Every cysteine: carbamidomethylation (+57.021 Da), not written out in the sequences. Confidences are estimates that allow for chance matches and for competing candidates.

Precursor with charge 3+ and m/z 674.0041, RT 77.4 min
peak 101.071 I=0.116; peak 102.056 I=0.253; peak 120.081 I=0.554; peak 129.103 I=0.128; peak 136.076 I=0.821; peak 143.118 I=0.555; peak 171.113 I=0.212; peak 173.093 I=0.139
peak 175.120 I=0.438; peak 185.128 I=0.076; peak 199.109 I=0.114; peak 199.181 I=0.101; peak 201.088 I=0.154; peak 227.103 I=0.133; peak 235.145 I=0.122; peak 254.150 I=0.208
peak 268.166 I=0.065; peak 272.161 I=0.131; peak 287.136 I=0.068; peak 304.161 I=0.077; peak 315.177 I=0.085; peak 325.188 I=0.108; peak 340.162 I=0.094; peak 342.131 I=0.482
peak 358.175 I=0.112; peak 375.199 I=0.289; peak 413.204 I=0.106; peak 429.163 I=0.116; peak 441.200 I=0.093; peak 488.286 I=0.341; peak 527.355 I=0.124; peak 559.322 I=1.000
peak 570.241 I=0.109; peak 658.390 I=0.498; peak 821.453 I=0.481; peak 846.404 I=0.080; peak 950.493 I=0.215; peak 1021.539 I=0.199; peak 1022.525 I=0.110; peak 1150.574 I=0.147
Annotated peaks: y(1) 175.12; y(2) 304.16; y(3) 375.20; y(4) 488.29; y(5) 559.32; y(6) 658.39; y(7) 821.45; y(8) 950.49; y(9) 1021.54; y(10) 1150.57; b(2) 171.11; b(3) 272.16; y(2)-NH3 287.14; y(3)-NH3 358.18; b(3)-H2O 254.15; b(4)-H2O 325.19; a(2) 143.12; int TA 173.09; int AI 185.13; int PE-CO 199.11; int EA 201.09; int PE 227.10; int PED 342.13; int SPED 429.16; int PEDV 441.20; int PEDVE 570.24; E immonium 102.06; Y immonium 136.08
Suggested sequence: GITASPEDVEAEYVAIAER
ID confidence: 0.99
PTMs: none | Calculated monoisotopic mass: 2018.9797 Da | Backbone bonds with an ion: 12 of 18 | Source protein: Trigger factor (tig, A0AA87TGH7) | Neutral mass: 2018.990 Da | Residues whose order the peaks leave open: G1-I2, A4-V9

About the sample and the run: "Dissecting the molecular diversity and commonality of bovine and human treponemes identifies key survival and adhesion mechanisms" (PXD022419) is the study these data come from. Experimental condition: organism: Treponema sp. T19; material: cell pellet. The digest was prepared with trypsin. What were the spectra measured on? Q Exactive.